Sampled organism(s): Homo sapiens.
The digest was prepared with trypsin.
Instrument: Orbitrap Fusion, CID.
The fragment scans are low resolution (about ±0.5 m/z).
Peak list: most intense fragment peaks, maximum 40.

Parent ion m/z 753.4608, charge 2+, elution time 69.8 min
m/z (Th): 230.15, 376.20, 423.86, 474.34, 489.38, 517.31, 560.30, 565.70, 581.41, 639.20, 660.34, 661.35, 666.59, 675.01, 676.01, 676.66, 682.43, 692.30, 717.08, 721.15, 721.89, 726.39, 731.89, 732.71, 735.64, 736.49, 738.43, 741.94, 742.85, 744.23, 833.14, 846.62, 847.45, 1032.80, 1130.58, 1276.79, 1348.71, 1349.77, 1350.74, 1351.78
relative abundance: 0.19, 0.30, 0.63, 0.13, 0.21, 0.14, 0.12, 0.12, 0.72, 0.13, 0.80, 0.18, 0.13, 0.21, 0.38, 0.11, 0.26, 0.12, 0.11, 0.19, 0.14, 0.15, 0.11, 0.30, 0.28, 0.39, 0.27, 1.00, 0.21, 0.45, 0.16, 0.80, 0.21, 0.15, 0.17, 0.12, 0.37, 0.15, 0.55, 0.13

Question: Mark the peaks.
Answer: y1 376.20 | b2 474.34 | y2 489.38 | y5++ 517.31 | y6++ 581.41 | b4 660.34 | b4 iso1 661.35 | precursor-H2O++ 744.23 | y3 846.62 | y3 iso1 847.45 | y5 1032.80 | b6 1130.58

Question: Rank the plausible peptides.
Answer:
#1 [TMT6plex]-DEEGK[TMT6plex]LK[TMT6plex] (confidence 0.85)
#2 [TMT6plex]-DEEGK[TMT6plex]IK[TMT6plex] (confidence 0.05)
These differ only by I and L, which have the same mass.

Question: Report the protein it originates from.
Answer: Serine/threonine-protein phosphatase 2A 55 kDa regulatory subunit B gamma isoform (PPP2R2C, Q9Y2T4), residues 134 to 140; it is shared, with other genes numbering 1.

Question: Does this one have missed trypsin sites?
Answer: The chain stayed uncut after K5, which makes 1.